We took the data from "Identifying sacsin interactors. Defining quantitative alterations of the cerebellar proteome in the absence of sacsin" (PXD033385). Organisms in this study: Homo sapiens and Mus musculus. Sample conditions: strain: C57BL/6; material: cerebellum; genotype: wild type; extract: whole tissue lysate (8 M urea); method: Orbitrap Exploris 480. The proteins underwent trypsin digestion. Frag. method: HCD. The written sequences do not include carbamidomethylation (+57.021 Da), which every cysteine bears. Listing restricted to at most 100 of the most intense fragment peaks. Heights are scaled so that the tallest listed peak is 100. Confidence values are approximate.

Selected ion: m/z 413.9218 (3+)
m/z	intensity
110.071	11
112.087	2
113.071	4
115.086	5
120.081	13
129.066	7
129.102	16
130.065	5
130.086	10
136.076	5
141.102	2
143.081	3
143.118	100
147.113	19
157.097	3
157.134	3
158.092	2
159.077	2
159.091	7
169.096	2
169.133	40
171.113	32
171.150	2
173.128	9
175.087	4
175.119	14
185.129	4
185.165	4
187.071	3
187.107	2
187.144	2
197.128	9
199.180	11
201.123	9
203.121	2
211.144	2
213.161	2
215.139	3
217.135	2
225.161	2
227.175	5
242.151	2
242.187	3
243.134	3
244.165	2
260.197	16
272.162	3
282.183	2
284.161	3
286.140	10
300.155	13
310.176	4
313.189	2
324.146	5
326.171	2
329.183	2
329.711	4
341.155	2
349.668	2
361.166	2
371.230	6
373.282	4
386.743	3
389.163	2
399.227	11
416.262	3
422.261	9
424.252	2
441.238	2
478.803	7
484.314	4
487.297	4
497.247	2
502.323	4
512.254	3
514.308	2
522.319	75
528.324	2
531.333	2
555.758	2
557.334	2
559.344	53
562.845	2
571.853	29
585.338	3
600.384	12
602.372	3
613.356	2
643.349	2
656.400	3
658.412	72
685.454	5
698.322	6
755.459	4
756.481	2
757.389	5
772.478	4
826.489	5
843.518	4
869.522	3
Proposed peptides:
1) PVSLAGLATVRR: 99%
PTMs: none | Calculated monoisotopic mass: 1238.7459 Da | Precursor error: -1.9 ppm | Intensity explained: 28% | Bond coverage: 8 of 11 | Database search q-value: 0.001 | Protein: Disabled homolog 2-interacting protein (Dab2ip, Q3UHC7) | Protein positions: 791-802 | Precursor neutral mass: 1238.744 Da | Termini: one end was not made by the enzyme | Residues the ladder does not order: G6-L7, T9-R11
Annotation:
175.119  y1
531.333  y4
602.372  y5
772.478  y7
386.743  y7++
843.518  y8
422.261  y8++
478.803  y9++
522.319  y10++
571.853  y11++
197.128  b2
284.161  b3
158.092  y1-NH3
514.308  y4-NH3
755.459  y7-NH3
826.489  y8-NH3
562.845  y11-H2O++
169.133  a2
242.151  internal LAG
272.162  internal SLA
313.189  internal AGLA
329.183  internal SLAG
371.230  internal VSLA
112.087  immonium R-NH3